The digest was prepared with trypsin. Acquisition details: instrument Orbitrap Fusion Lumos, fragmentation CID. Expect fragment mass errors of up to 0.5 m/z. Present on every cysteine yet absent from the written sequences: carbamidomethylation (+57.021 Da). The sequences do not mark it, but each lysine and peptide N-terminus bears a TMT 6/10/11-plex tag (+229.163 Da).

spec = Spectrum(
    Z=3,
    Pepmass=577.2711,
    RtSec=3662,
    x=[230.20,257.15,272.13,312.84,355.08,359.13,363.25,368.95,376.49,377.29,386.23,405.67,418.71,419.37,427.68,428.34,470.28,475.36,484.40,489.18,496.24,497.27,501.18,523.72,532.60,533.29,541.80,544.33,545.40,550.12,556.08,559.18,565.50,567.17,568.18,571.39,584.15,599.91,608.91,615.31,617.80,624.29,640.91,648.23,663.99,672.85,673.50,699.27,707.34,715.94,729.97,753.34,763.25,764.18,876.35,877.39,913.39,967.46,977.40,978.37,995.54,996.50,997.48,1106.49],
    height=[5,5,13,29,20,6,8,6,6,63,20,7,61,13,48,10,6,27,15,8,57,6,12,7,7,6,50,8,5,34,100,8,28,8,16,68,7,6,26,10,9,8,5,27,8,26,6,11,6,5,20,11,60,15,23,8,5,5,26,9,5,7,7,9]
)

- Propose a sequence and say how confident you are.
  1. EHQETLDM[Oxidation]DNPR [0.99]

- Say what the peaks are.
    272.13 y2
  386.23 y3
  501.18 y4
  648.23 y5
  763.25 y6
  876.35 y7
  977.40 y8
  489.18 y8++
  1106.49 y9
  617.80 y10++
  359.13 b1
  496.24 b2
  624.29 b3
  312.84 b3++
  753.34 b4
  377.29 b4++
  427.68 b5++
  967.46 b6
  484.40 b6++
  541.80 b7++
  615.31 b8++
  672.85 b9++
  729.97 b10++
  608.91 y10-H2O++
  475.36 b6-H2O++
  571.39 precursor-H2O+++
  497.27 b2 iso1
  764.18 y6 iso1
  877.39 y7 iso1
  978.37 y8 iso1

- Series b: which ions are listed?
  b1, b2, b3, b4, b5, b6, b7, b8, b9 and b10.